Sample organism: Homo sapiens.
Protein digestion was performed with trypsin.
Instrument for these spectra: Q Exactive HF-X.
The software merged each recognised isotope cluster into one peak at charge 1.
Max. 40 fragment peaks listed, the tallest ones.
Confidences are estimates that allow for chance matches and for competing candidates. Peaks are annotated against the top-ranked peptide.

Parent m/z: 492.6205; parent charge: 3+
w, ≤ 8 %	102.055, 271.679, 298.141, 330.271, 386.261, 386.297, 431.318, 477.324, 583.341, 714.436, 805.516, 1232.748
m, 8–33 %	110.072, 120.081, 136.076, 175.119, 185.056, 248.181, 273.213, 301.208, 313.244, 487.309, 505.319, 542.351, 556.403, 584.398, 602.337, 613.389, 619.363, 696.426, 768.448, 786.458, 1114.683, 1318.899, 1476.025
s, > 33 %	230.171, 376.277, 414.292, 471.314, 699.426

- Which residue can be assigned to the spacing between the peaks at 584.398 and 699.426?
  They sit 115.028 apart, and that matches aspartate (D) (residue mass 115.027).

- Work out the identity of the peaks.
  y1: 376.28
y2: 505.32
y3: 619.36
b1: 301.21
b2: 414.29
b3: 471.31
b4: 584.40
b5: 699.43
b6: 786.46
y2-18: 487.31
y3-17: 602.34
b6-18: 768.45
a1: 273.21
a2: 386.30
a4: 556.40
Imm-E: 102.06
cleaved tag: 230.17

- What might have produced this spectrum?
  1. (+229.16)-ALGLDSANEK(+229.16) (prob. 0.99)

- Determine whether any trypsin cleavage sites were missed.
  Missed sites: 0.